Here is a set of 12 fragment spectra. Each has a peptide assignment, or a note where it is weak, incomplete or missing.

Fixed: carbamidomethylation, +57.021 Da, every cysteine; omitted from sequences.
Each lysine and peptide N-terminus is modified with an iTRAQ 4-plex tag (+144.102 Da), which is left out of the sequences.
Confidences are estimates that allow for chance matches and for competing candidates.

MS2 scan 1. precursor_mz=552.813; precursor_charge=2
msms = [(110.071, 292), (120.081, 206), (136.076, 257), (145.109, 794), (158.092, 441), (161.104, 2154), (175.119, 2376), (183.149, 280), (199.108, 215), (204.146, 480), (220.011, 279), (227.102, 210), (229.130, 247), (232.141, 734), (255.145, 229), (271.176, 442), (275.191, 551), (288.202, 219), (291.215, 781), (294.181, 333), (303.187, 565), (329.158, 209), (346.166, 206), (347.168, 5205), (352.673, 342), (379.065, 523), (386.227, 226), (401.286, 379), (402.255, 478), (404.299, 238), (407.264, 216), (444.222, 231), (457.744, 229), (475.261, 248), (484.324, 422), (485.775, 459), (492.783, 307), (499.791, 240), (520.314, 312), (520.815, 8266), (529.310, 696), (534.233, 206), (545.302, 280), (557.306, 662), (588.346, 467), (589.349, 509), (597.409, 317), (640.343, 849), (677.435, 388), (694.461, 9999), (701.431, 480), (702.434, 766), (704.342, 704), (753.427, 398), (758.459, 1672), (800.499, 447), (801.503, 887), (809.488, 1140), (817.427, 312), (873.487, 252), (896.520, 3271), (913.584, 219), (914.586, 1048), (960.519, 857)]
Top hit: SDPIM[+15.9949]LLR, confident
Observed mass: 1103.611 Da
Annotated peaks: 145.109 (cleaved tag); 158.092 (y1-NH3); 175.119 (y1); 204.146 (a1); 232.141 (b1); 271.176 (y2-NH3); 288.202 (y2); 329.158 (b2-H2O); 347.168 (b2); 401.286 (y3); 444.222 (b3); 484.324 (y4-CH4SO); 520.815 (parent-CH4SO^2); 529.310 (a4); 557.306 (b4); 597.409 (y5-CH4SO); 640.343 (b5-CH4SO); 694.461 (y6-CH4SO); 704.342 (b5); 753.427 (b6-CH4SO); 758.459 (y6); 809.488 (y7-CH4SO); 817.427 (b6); 873.487 (y7)

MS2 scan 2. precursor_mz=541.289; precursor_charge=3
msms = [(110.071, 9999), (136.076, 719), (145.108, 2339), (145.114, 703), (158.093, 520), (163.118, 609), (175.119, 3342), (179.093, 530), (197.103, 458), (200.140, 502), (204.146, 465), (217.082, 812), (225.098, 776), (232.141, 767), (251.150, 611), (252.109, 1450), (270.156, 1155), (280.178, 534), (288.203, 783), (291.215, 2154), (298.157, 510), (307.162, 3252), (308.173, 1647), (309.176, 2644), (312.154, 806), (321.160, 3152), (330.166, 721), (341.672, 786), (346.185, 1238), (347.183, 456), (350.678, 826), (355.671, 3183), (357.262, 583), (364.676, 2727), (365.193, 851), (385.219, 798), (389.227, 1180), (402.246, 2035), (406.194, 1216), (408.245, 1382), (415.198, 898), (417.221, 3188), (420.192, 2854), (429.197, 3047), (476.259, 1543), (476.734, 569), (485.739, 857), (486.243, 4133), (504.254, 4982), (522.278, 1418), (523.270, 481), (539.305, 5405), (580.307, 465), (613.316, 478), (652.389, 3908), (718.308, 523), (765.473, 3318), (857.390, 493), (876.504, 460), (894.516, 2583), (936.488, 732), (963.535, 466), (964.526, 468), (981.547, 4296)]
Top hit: SGGASHSELIHNLR, confident
Observed mass: 1620.845 Da
Annotated peaks: 110.071 (Imm-H); 145.108 (cleaved tag); 158.093 (y1-NH3); 175.119 (y1); 197.103 (internal SH-CO); 204.146 (a1); 217.082 (internal SE); 225.098 (internal SH); 232.141 (b1); 251.150 (internal IH); 252.109 (internal HN); 270.156 (y4^2); 288.203 (y2); 312.154 (b6-H2O^2); 321.160 (b6^2); 330.166 (internal SEL); 346.185 (b3); 355.671 (b7-H2O^2); 364.676 (b7^2); 365.193 (internal IHN); 385.219 (y3-NH3); 389.227 (a4); 402.246 (y3); 417.221 (b4); 420.192 (b8-H2O^2); 429.197 (b8^2); 476.259 (a5); 476.734 (b9-H2O^2); 485.739 (b9^2); 486.243 (b5-H2O); 504.254 (b5); 522.278 (y4-NH3); 539.305 (y4); 652.389 (y5); 765.473 (y6); 857.390 (b8); 876.504 (y7-H2O); 894.516 (y7); 963.535 (y8-H2O); 964.526 (y8-NH3); 981.547 (y8)

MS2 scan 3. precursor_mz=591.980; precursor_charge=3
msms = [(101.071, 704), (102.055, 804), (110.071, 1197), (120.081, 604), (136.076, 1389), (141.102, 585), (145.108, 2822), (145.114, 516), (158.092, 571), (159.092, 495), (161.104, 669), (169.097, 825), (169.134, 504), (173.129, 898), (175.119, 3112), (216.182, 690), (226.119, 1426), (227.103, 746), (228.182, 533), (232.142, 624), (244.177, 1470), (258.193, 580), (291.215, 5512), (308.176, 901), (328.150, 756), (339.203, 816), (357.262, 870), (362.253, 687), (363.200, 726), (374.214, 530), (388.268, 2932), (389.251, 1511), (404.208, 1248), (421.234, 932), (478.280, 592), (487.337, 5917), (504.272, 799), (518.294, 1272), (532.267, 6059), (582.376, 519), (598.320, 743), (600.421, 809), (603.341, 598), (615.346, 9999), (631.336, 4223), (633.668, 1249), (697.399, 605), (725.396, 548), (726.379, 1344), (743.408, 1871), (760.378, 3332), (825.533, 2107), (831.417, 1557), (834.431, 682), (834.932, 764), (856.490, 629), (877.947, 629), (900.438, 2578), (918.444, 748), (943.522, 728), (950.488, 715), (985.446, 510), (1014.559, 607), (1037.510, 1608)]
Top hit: MQQVEASLQPETLR, confident
Observed mass: 1772.918 Da
Annotated peaks: 101.071 (Imm-Q); 102.055 (Imm-E); 145.108 (cleaved tag); 158.092 (y1-NH3); 175.119 (y1); 226.119 (internal QP); 227.103 (internal PE); 308.176 (y5^2); 328.150 (internal PET); 339.203 (internal LQP); 363.200 (y6-H2O^2); 389.251 (y3); 404.208 (b2); 504.272 (a3); 518.294 (y4); 532.267 (b3); 598.320 (y5-NH3); 603.341 (a4); 615.346 (y5); 631.336 (b4); 725.396 (y6-H2O); 726.379 (y6-NH3); 743.408 (y6); 760.378 (b5); 831.417 (b6); 856.490 (y7); 900.438 (b7-H2O); 918.444 (b7); 943.522 (y8); 1014.559 (y9)

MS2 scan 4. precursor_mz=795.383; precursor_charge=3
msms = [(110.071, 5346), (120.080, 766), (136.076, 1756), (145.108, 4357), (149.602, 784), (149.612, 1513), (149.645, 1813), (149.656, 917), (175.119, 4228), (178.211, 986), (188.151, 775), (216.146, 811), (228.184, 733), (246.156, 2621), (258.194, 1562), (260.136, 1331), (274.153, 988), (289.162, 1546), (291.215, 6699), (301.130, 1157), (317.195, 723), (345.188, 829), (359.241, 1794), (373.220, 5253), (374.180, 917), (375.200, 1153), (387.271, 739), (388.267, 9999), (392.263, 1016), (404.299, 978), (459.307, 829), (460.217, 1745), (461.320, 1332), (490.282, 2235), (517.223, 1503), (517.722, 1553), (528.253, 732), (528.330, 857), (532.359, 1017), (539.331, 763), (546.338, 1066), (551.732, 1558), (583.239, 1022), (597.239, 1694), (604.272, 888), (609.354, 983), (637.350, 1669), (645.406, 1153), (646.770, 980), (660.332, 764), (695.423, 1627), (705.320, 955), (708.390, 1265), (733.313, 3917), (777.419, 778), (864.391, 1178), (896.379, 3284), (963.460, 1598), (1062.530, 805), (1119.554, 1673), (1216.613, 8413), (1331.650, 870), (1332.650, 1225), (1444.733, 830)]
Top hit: AEDSGEYHCVYHFVSAPK, probable
Observed mass: 2383.127 Da
Annotated peaks: 110.071 (Imm-H); 120.080 (Imm-F); 136.076 (Imm-Y); 145.108 (cleaved tag); 188.151 (a1); 216.146 (b1); 291.215 (y1); 317.195 (a2); 345.188 (b2); 388.267 (y2); 459.307 (y3); 460.217 (b3); 517.223 (b8^2); 517.722 (b8^2+i); 528.330 (y4-H2O); 546.338 (y4); 597.239 (b9^2); 604.272 (b5); 645.406 (y5); 646.770 (b10^2); 705.320 (a6); 733.313 (b6); 896.379 (b7)

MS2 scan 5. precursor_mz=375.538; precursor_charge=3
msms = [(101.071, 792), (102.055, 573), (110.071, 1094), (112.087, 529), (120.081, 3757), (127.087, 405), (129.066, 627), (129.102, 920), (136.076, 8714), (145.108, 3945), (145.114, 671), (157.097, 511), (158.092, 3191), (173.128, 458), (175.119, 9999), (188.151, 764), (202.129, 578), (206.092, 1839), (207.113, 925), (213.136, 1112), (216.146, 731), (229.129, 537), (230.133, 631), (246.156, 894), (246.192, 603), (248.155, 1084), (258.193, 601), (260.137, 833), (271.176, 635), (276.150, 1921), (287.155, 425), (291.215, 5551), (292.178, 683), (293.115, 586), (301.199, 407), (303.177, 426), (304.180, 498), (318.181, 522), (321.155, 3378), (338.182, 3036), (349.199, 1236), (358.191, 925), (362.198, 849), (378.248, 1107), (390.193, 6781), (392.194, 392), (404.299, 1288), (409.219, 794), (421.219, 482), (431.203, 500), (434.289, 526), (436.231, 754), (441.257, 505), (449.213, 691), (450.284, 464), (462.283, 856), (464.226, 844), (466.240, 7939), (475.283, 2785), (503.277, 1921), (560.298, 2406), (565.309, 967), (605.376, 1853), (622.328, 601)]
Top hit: MNLGVGAYR, confident
Observed mass: 1123.592 Da
Annotated peaks: 101.071 (internal GA-CO); 112.087 (Imm-R-NH3); 129.066 (internal GA); 129.102 (internal GV-CO); 136.076 (Imm-Y); 145.108 (cleaved tag); 157.097 (internal GV); 158.092 (y1-NH3); 175.119 (y1); 248.155 (a1); 276.150 (b1); 321.155 (y2-NH3); 338.182 (y2); 362.198 (a2); 390.193 (b2); 392.194 (y3-NH3); 409.219 (y3); 449.213 (y4-NH3); 466.240 (y4); 475.283 (a3); 503.277 (b3); 560.298 (b4); 565.309 (y5); 622.328 (y6)

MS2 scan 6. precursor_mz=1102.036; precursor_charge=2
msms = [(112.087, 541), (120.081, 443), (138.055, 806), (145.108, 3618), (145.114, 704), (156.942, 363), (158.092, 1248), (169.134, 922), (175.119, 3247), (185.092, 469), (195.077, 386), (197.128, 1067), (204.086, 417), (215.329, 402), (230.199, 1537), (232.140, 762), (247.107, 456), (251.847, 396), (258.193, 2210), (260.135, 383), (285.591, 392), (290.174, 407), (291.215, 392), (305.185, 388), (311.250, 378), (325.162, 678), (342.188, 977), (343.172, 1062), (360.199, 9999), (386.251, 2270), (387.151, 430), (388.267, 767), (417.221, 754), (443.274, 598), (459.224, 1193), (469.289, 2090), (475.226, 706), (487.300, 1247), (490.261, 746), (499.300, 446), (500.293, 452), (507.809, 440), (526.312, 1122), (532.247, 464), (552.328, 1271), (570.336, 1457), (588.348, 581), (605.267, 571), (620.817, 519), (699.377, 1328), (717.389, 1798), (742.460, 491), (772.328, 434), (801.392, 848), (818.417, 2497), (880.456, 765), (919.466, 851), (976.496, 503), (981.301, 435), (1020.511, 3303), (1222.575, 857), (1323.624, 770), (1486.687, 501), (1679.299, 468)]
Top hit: IQTTEYTSDTTPVFDQGR, confident
Observed mass: 2202.057 Da
Annotated peaks: 112.087 (Imm-R-NH3); 120.081 (Imm-F); 145.108 (cleaved tag); 158.092 (y1-NH3); 169.134 (internal PV-CO); 175.119 (y1); 197.128 (internal PV); 230.199 (a1); 232.140 (y2); 258.193 (b1); 342.188 (y3-H2O); 343.172 (y3-NH3); 360.199 (y3); 386.251 (b2); 459.224 (internal PVFD); 469.289 (b3-H2O); 475.226 (y4); 487.300 (b3); 570.336 (b4-H2O); 588.348 (b4); 605.267 (y5-NH3); 699.377 (b5-H2O); 717.389 (b5); 801.392 (y7-NH3); 818.417 (y7); 880.456 (b6); 919.466 (y8); 1020.511 (y9); 1222.575 (y11); 1323.624 (y12); 1486.687 (y13)

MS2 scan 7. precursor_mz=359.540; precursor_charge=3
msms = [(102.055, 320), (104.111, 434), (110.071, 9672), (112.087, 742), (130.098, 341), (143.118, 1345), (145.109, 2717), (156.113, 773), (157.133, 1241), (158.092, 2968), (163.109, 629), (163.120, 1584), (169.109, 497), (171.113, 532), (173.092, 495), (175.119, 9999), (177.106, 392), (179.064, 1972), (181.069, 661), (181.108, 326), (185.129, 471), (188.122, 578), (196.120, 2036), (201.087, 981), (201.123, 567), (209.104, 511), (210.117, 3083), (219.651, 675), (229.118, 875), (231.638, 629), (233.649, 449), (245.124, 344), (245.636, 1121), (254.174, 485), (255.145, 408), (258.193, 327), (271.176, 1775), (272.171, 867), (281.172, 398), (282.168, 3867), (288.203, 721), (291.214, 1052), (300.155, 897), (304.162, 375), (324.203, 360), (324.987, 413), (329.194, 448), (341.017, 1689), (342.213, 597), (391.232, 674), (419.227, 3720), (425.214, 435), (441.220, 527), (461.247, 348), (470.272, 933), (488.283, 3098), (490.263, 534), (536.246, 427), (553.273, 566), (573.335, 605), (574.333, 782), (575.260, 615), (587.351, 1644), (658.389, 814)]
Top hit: HHAVEALR, probable
Observed mass: 1075.598 Da
Annotated peaks: 102.055 (Imm-E); 110.071 (Imm-H); 112.087 (Imm-R-NH3); 143.118 (internal AV-CO); 145.109 (cleaved tag); 157.133 (internal AL-CO); 158.092 (y1-NH3); 171.113 (internal AV); 173.092 (internal EA-CO); 175.119 (y1); 181.108 (internal HA-CO); 185.129 (internal AL); 201.087 (internal EA); 201.123 (internal VE-CO); 209.104 (internal HA); 210.117 (b2^2); 229.118 (internal VE); 245.636 (b3^2); 254.174 (a1); 271.176 (y2-NH3); 282.168 (b1); 288.203 (y2); 300.155 (internal AVE); 342.213 (y3-NH3); 391.232 (a2); 419.227 (b2); 470.272 (y4-H2O); 488.283 (y4); 490.263 (b3); 587.351 (y5); 658.389 (y6)

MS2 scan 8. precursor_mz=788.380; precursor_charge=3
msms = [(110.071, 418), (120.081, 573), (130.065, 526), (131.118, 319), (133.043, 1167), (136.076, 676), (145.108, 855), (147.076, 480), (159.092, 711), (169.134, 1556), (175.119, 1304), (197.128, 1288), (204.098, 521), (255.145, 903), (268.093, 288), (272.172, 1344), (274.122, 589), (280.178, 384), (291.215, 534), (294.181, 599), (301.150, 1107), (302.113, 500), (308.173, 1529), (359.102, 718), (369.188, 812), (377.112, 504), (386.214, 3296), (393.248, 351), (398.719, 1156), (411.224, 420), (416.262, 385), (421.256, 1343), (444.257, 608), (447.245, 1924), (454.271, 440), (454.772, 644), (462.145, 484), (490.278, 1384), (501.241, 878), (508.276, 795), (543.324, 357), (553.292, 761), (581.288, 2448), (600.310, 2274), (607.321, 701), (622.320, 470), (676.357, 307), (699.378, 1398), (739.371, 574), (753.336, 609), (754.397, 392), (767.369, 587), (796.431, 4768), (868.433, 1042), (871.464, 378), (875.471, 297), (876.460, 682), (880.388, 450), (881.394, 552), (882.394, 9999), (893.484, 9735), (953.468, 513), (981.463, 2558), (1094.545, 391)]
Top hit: YLCWDVLCTDPPVVDNPR, confident
Observed mass: 2362.118 Da
Annotated peaks: 133.043 (Imm-C(cam)); 136.076 (Imm-Y); 145.108 (cleaved tag); 159.092 (Imm-W); 169.134 (internal PV-CO); 175.119 (y1); 197.128 (internal PV); 255.145 (y2-NH3); 272.172 (y2); 274.122 (internal LC); 280.178 (a1); 294.181 (internal PPV); 302.113 (internal WD); 308.173 (b1); 359.102 (internal CTD-H2O); 369.188 (y3-NH3); 377.112 (internal CTD); 386.214 (y3); 393.248 (internal PPVV); 398.719 (y7^2); 411.224 (internal PVVD); 421.256 (b2); 447.245 (y8^2); 462.145 (internal CWD); 501.241 (y4); 508.276 (internal PPVVD); 553.292 (a3); 581.288 (b3); 600.310 (y5); 622.320 (internal PPVVDN); 699.378 (y6); 739.371 (a4); 767.369 (b4); 796.431 (y7); 875.471 (y8-H2O); 876.460 (y8-NH3); 882.394 (b5); 893.484 (y8); 953.468 (a6); 981.463 (b6); 1094.545 (b7)

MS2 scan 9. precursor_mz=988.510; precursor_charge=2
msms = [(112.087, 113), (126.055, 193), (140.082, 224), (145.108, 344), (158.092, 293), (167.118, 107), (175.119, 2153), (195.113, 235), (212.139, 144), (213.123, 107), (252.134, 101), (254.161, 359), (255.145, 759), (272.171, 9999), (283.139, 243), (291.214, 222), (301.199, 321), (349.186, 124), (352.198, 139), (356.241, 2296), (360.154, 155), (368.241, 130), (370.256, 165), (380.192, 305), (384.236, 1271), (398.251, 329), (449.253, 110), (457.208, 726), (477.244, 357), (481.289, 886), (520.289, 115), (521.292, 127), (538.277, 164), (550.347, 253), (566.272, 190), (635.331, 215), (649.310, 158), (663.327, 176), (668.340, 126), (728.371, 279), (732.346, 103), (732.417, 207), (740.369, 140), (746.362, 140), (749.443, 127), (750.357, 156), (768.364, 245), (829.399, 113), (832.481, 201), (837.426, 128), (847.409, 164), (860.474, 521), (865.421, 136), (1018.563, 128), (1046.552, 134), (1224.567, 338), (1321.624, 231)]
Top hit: LSSTSSEETQLFHIPR, possible
Observed mass: 1975.005 Da
Annotated peaks: 112.087 (Imm-R-NH3); 145.108 (cleaved tag); 158.092 (y1-NH3); 175.119 (y1); 254.161 (y2-H2O); 255.145 (y2-NH3); 272.171 (y2); 635.331 (y10^2)

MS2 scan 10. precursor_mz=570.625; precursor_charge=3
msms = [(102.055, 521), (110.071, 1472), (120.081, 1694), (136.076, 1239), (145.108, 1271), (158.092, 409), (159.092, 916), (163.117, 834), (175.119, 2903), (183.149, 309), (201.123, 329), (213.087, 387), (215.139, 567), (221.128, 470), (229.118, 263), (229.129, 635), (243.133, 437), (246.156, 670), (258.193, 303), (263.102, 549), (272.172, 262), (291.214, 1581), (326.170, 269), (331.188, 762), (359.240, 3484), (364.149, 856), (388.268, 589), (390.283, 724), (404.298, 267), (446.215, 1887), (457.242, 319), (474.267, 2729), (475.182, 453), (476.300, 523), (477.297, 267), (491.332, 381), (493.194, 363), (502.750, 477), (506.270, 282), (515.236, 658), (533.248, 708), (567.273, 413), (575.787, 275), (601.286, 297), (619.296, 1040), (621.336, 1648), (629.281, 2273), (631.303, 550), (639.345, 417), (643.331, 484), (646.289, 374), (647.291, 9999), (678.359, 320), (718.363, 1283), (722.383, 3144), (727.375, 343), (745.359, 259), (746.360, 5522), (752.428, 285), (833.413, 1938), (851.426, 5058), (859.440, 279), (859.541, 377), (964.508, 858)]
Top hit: WDSNVIETFDIAR, confident
Observed mass: 1708.853 Da
Annotated peaks: 102.055 (Imm-E); 120.081 (Imm-F); 145.108 (cleaved tag); 158.092 (y1-NH3); 159.092 (Imm-W); 175.119 (y1); 201.123 (internal DI-CO); 215.139 (internal IE-CO); 229.118 (internal DI); 229.129 (y2-NH3); 243.133 (internal IE); 246.156 (y2); 263.102 (internal FD); 331.188 (b1); 359.240 (y3); 364.149 (internal TFD); 446.215 (b2); 457.242 (y4-NH3); 474.267 (y4); 493.194 (internal ETFD); 515.236 (b3-H2O); 533.248 (b3); 619.296 (a4); 621.336 (y5); 629.281 (b4-H2O); 647.291 (b4); 718.363 (a5); 722.383 (y6); 746.360 (b5); 833.413 (y7-H2O); 851.426 (y7); 859.440 (b6); 964.508 (y8)

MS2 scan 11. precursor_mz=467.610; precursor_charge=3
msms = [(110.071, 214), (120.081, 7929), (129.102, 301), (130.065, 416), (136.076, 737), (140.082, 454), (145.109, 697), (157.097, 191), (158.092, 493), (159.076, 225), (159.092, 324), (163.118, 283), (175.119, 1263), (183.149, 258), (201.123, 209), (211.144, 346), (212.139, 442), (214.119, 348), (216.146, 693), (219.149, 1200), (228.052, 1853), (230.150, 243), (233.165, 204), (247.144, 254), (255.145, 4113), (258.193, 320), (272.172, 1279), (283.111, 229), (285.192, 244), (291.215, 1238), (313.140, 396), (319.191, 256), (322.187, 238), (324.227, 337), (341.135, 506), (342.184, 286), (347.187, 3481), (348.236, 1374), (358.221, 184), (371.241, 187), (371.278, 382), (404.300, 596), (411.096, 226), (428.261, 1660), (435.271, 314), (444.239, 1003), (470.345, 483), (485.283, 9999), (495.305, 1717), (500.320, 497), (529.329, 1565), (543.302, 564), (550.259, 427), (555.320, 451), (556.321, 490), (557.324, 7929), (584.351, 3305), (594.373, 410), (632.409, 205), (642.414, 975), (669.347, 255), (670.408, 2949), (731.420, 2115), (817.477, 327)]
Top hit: AMPLIFVGGVPR, confident
Observed mass: 1399.808 Da
Annotated peaks: 120.081 (Imm-F); 129.102 (internal VG-CO); 145.109 (cleaved tag); 157.097 (internal VG); 158.092 (y1-NH3); 175.119 (y1); 183.149 (internal PL-CO); 211.144 (internal PL); 214.119 (internal VGG); 216.146 (b1); 219.149 (internal FV-CO); 247.144 (internal FV); 255.145 (y2-NH3); 272.172 (y2); 319.191 (a2); 324.227 (internal PLI); 342.184 (internal MPL); 347.187 (b2); 371.241 (y3); 428.261 (y4); 444.239 (b3); 485.283 (y5); 529.329 (a4); 557.324 (b4); 584.351 (y6); 642.414 (a5); 670.408 (b5); 731.420 (y7); 817.477 (b6)

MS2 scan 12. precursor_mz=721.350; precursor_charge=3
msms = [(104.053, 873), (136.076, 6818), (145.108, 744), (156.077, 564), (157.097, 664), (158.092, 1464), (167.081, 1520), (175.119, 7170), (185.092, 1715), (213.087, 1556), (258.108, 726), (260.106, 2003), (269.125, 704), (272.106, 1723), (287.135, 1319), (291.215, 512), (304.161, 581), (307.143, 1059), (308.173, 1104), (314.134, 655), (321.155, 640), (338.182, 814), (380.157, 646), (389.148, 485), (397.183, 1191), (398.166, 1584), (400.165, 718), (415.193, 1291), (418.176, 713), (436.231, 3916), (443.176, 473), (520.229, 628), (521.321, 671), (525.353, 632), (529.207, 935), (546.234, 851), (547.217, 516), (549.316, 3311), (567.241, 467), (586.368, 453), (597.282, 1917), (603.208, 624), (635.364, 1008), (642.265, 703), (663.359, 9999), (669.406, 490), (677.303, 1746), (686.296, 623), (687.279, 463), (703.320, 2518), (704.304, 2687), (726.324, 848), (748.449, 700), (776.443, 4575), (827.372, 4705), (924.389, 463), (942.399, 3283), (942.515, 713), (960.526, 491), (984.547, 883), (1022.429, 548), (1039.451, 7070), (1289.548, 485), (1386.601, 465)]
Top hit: YQLNLPSYPDTECVYR, confident
Observed mass: 2161.028 Da
Annotated peaks: 136.076 (Imm-Y); 145.108 (cleaved tag); 157.097 (internal PS-CO); 158.092 (y1-NH3); 167.081 (internal PS-H2O); 175.119 (y1); 185.092 (internal PS); 213.087 (internal PD); 260.106 (internal CV); 308.173 (b1); 314.134 (internal PDT); 321.155 (y2-NH3); 338.182 (y2); 389.148 (internal ECV); 436.231 (b2); 443.176 (internal PDTE); 520.229 (y8^2); 521.321 (a3); 549.316 (b3); 597.282 (y4); 603.208 (internal PDTEC); 635.364 (a4); 663.359 (b4); 726.324 (y5); 748.449 (a5); 776.443 (b5); 827.372 (y6); 924.389 (y7-H2O); 942.399 (y7); 942.515 (b7-H2O); 960.526 (b7); 1022.429 (y8-NH3); 1039.451 (y8); 1289.548 (y10); 1386.601 (y11)

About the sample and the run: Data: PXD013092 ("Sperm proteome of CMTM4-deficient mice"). Sample organism: Mus musculus. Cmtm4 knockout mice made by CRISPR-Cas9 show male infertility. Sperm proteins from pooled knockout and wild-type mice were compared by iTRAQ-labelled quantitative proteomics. Sample details: material: sperm; itraq mix: Cmtm4 knockout and wild type. The digesting enzyme was trypsin. Instrument used: Q Exactive.